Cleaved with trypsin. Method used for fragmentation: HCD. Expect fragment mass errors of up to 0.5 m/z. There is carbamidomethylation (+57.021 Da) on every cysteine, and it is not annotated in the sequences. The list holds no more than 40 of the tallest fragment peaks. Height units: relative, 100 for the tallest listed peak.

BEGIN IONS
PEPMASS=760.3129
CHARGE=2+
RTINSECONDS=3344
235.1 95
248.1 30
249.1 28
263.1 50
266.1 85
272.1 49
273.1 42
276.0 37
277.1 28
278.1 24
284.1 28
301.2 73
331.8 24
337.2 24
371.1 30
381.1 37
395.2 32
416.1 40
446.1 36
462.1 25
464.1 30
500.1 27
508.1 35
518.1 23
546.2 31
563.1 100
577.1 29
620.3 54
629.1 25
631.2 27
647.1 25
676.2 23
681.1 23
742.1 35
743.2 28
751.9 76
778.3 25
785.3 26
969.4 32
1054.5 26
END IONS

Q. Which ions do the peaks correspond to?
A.
266.1,y2
381.1,y3
681.1,y5
263.1,b2
464.1,b4
563.1,b5
676.2,b6
248.1,y2-H2O
446.1,b4-H2O
546.2,b5-NH3
235.1,a2

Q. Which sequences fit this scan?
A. DFSNVLYNWDCS - 0.99

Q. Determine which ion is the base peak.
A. The peak at m/z 563.1 is b5: the first 5 residues (DFSNV), charge 1+.

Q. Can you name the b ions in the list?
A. b2, b4, b5 and b6.

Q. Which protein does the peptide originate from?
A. Uncharacterized protein YwqG (ywqG, P96719), residues 250 to 261.